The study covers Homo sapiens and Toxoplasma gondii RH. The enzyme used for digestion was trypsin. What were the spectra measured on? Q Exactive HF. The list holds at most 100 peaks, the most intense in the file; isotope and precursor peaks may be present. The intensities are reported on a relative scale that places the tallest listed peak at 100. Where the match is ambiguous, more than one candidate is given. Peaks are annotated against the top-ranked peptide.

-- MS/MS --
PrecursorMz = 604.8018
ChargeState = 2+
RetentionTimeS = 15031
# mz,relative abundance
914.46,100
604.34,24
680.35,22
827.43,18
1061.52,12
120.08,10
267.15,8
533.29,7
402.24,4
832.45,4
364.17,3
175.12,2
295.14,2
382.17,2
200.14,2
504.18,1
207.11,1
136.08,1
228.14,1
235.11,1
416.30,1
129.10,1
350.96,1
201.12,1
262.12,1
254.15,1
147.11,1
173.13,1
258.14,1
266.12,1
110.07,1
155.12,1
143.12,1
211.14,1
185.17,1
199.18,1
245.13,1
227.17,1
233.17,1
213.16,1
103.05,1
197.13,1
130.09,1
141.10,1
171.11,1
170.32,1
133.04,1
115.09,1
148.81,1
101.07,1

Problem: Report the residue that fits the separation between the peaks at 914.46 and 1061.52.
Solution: The spacing comes out at 147.06. That corresponds to phenylalanine (F), residue mass 147.07.

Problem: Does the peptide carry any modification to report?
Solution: No, nothing to report.

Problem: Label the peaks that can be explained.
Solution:
| m/z | ion |
|---|---|
| 175.12 | y1 +R |
| 402.24 | y4 +GAV |
| 533.29 | y5 +M |
| 267.15 | y5^2+ |
| 680.35 | y6 +F |
| 827.43 | y7 +F |
| 914.46 | y8 +S |
| 1061.52 | y9 +F |
| 295.14 | b2 +FF |
| 382.17 | b3 +S |
| 364.17 | b3-18 |
| 143.12 | int(AV-28) |
| 171.11 | int(AV) |
| 207.11 | int(FS-28) |
| 228.14 | int(GAV) |
| 235.11 | int(FS) |
| 120.08 | imm(F) |

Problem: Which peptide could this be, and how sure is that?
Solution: FFSFFMGAVR, probability 0.99

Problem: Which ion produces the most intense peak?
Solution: The ion y8 gives the peak at m/z 914.46; it corresponds to the last 8 residues (SFFMGAVR), charge 1+.

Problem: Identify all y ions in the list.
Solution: y1, y4, y5, y6, y7, y8 and y9.

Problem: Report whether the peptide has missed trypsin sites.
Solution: The peptide contains none.